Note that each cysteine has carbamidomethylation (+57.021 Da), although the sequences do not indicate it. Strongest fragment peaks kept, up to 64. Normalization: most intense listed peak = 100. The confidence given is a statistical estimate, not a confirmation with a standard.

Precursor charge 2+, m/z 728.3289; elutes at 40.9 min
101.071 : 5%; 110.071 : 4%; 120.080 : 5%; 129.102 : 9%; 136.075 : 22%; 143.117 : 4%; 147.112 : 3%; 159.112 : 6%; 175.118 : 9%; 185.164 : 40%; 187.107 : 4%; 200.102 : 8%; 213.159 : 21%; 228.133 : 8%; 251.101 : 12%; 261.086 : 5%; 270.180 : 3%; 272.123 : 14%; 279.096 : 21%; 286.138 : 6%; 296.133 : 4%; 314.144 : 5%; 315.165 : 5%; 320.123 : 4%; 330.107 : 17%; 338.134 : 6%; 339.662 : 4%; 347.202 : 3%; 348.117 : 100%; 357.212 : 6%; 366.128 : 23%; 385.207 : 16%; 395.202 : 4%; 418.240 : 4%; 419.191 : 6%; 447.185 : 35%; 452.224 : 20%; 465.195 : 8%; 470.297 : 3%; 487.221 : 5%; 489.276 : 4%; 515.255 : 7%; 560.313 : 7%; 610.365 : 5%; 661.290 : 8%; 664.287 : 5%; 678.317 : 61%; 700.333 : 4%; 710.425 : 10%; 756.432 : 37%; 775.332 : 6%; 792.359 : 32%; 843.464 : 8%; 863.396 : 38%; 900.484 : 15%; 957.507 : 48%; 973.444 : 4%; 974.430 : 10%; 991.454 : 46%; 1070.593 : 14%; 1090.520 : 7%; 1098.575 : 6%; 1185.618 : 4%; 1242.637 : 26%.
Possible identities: {"[+27.9949]-SYSVQANPEGGRY": "probable, 85%"}
Elemental formula: C62H90N18O23
Calculated monoisotopic mass: 1454.6426 Da
Precursor mass error: +0.4 ppm
Explained intensity: 58%
Bond coverage: 8 of 12
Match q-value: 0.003
From protein: Multifunctional fusion protein (rbcS, Q9TK51)
Protein's organism: Phaeodactylum tricornutum
Neutral mass: 1454.643 Da
Residues whose order the peaks leave open: S1-Y2, P8-E9, G11-Y13
Fragment assignments:
Q immonium	101.071
Y immonium	136.075
int SV-CO	159.112
int SV	187.107
int QA	200.102
int VQ	228.133
a2	251.101
b2-H2O	261.086
b2	279.096
int QAN	314.144
int SVQ	315.165
a3	338.134
y6++	339.662
b3-H2O	348.117
b3	366.128
y3	395.202
b4-H2O	447.185
y4	452.224
b4	465.195
y9-H2O++	487.221
y6-NH3	661.290
b6	664.287
y6	678.317
y7-NH3	775.332
y7	792.359
y8	863.396
y9-H2O	973.444
y9-NH3	974.430
y9	991.454
y10	1090.520

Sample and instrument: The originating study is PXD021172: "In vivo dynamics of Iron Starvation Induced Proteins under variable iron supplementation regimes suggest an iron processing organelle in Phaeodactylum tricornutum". Origin (species): Phaeodactylum tricornutum. The protease used was trypsin. MS instrument: Q Exactive Plus.